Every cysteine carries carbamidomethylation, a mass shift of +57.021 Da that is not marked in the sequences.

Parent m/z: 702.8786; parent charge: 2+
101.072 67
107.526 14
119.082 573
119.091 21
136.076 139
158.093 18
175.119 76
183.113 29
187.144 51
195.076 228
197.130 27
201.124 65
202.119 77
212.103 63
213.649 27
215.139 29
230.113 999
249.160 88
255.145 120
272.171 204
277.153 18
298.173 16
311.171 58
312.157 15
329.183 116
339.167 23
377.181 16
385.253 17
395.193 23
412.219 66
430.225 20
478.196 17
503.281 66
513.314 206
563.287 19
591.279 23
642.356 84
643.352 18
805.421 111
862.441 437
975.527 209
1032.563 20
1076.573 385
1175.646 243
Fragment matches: 101.072 (Q immonium); 136.076 (Y immonium); 158.093 (y1-NH3); 175.119 (y1); 183.113 (int. VT-H2O); 187.144 (int. TL-CO); 197.130 (int. TL-H2O); 201.124 (int. VT); 202.119 (a2); 212.103 (b2-H2O); 215.139 (int. TL); 230.113 (b2); 255.145 (y2-NH3); 272.171 (y2); 311.171 (b3-H2O); 312.157 (b3-NH3); 329.183 (b3); 385.253 (y3); 412.219 (b4-H2O); 430.225 (b4); 513.314 (y5); 642.356 (y6); 643.352 (y12-H2O²⁺); 805.421 (y7); 862.441 (y8); 975.527 (y9); 1076.573 (y10); 1175.646 (y11)
Proposed peptide: TQVTLGYEGAIPR
Chance of being right: 0.99
Competing matches: nothing close
PTMs: none | Elemental formula: C62H101N17O20 | Monoisotopic mass: 1403.7409 Da | Mass error: +1.3 ppm | Share of listed intensity explained: 77% | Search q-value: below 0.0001

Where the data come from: The sample under study is from Microbacterium sp. LEw-1055. The protein sample was treated with trypsin for digestion. Acquisition instrument: Q Exactive HF.